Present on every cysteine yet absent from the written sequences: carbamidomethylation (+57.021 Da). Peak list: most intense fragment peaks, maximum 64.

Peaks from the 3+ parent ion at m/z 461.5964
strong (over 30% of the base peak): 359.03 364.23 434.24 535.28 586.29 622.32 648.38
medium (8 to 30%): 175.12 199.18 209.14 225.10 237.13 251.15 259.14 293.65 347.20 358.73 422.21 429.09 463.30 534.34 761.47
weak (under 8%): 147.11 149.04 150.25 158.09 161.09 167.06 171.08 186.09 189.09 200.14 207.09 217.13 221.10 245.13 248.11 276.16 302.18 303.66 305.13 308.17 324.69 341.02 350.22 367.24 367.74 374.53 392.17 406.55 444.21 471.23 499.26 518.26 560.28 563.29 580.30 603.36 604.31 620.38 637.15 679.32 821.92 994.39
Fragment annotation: 175.12 y1 +R, 276.16 y2 +T, 347.20 y3 +A, 434.24 y4 +S, 535.28 y5 +T, 622.32 y6 +S, 364.23 b3 +ILH, 463.30 b4 +V, 534.34 b5 +A, 648.38 b6 +N, 324.69 b6++, 761.47 b7 +I, 158.09 y1-NH3, 259.14 y2-NH3, 518.26 y5-NH3, 604.31 y6-H2O, 199.18 a2, 620.38 a6, 161.09 int. ST-CO, 171.08 int. ST-H2O, 186.09 int. AN, 189.09 int. ST, 209.14 int. HV-CO, 237.13 int. HV, 251.15 int. LH, 308.17 int. HVA, 350.22 int. LHV, 422.21 int. HVAN
Best match: ILHVANISTSATR
Est. probability: 99%
Mods: none
Error: -0.3 ppm
Explained intensity: 66%
Bonds covered: 10 of 12
Species: Caenorhabditis elegans
Precursor neutral mass: 1381.767 Da
Order not fixed by the main ion series: I1-H3

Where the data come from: The sample analysed here came from Caenorhabditis elegans. Conditions of this sample: material: whole worm lysate, RNA bait pulldown; time: gravid adult; medium: NGM plates with E. coli HB101. The proteins had been digested by trypsin. Which instrument? Q Exactive. Multiply charged fragments may be listed at their singly charged m/z, since the data were charge-deconvoluted.